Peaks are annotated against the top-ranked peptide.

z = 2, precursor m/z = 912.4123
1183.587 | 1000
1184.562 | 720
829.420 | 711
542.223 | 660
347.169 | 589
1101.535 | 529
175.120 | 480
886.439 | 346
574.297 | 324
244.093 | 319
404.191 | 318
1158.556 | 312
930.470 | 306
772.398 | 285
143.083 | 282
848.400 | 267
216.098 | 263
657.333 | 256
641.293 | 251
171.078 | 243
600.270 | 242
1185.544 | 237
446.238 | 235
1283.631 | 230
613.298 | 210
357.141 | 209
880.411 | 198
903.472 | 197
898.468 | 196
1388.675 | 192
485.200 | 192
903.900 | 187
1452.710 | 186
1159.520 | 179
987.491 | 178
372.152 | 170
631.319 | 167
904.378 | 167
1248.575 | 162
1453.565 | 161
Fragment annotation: {"y1 +R": 175.12, "y3 +GD": 347.17, "y4 +V": 446.24, "y6 +GA": 574.30, "y8 +PT": 772.40, "y9 +G": 829.42, "y10 +T": 930.47, "y12 +GN": 1101.54, "y13 +M(+15.99)": 1248.58, "b2 +(+57.02)-GE": 244.09, "b3 +Q": 372.15, "y7-H2O": 657.33, "a2": 216.10, "p-CH4SO++": 880.41, "p-NH3++": 903.90}
Rank 1: (+57.02)-GEQGFM(+15.99)GNTGPTGAVGDR (55%); alternatively GE(+57.02)QGFM(+15.99)GNTGPTGAVGDR (20%); alternatively other (25%)
The site of the modification is ambiguous.
Observed mass: 1822.810 Da

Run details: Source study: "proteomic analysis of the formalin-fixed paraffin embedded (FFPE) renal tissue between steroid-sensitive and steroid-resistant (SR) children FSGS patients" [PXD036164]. The sample analysed here came from Homo sapiens. Conditions of this sample: material: kidney biopsy, formalin-fixed paraffin-embedded; clinical group: focal segmental glomerulosclerosis (children). Proteins were digested with trypsin. Fragmentation was carried out by HCD, with Q Exactive HF as the instrument.